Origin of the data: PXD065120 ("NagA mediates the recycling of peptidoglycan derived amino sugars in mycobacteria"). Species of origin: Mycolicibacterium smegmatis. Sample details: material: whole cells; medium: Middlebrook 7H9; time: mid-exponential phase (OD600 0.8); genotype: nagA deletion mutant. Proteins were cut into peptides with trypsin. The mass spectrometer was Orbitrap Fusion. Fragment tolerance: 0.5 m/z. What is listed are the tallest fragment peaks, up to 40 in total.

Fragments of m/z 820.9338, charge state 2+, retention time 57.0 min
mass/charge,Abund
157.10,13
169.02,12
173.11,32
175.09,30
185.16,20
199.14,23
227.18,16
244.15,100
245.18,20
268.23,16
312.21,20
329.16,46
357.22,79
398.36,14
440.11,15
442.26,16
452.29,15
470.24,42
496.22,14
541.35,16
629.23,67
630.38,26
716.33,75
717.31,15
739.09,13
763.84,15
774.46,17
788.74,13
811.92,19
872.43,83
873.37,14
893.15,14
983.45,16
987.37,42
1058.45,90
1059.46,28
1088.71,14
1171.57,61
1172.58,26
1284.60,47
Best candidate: TAAIIIADGVSPGNEGR
How sure: 99%
Chemical formula: C69H117N21O25; Mass error: +0.1 ppm; Explained intensity: 77%; Source protein: Alanine--tRNA ligase (alaS, A0QWQ4); Measured neutral mass: 1639.853 Da
Labelled peaks: 157.10 is y1-18; 173.11 is b2; 175.09 is y1; 244.15 is b3; 329.16 is a4; 357.22 is b4; 442.26 is a5; 452.29 is b5-18; 470.24 is b5; 629.23 is y6; 630.38 is y6 isotope; 716.33 is y7; 717.31 is y7 isotope; 811.92 is p-18^2+; 872.43 is y9; 873.37 is y9 isotope; 987.37 is y10; 1058.45 is y11; 1059.46 is y11 isotope; 1171.57 is y12; 1172.58 is y12 isotope; 1284.60 is y13